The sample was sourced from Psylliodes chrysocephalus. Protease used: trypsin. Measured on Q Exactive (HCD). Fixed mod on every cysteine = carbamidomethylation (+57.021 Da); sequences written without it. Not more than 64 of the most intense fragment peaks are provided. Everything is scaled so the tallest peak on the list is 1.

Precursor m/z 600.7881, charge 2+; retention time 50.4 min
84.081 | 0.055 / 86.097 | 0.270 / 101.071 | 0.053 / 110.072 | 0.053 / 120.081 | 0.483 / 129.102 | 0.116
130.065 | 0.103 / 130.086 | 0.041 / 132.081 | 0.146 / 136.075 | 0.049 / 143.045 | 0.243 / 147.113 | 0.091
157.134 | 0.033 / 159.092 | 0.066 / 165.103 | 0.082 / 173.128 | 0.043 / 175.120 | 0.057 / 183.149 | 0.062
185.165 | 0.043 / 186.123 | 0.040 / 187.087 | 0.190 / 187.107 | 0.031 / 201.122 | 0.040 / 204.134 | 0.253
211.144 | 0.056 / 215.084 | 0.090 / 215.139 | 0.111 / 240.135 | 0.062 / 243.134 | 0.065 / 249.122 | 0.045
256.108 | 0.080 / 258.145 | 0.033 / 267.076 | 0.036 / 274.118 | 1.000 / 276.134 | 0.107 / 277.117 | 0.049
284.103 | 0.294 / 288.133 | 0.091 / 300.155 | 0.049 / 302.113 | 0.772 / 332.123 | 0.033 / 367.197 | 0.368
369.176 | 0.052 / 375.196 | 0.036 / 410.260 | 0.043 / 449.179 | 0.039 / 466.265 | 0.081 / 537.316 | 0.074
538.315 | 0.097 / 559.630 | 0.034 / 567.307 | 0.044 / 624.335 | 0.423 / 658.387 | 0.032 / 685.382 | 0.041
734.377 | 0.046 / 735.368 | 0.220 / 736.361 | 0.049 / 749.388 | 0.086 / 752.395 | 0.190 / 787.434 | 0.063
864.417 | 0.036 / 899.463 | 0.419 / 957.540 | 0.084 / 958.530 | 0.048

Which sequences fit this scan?
DWFQGTVYGK [0.99]

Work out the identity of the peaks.
  147.11 y1
  204.13 y2
  367.20 y3
  466.27 y4
  624.34 y6
  752.40 y7
  899.46 y8
  302.11 b2
  449.18 b3
  129.10 y1-H2O
  130.09 y1-NH3
  186.12 y2-H2O
  187.11 y2-NH3
  734.38 y7-H2O
  735.37 y7-NH3
  284.10 b2-H2O
  274.12 a2
  173.13 int(TV-CO)
  201.12 int(TV)
  240.14 int(GTV-H2O)
  258.15 int(GTV)
  276.13 int(FQ)
  84.08 imm. K-NH3
  101.07 imm. Q
  120.08 imm. F
  136.08 imm. Y
  159.09 imm. W

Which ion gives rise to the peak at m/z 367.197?
The peak at m/z 367.197 comes from y3, that is, the last 3 residues (YGK), charge 1+.

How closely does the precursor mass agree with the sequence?
The computed m/z is 600.7878; the error is therefore +0.4 ppm.

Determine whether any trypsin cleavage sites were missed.
It has none.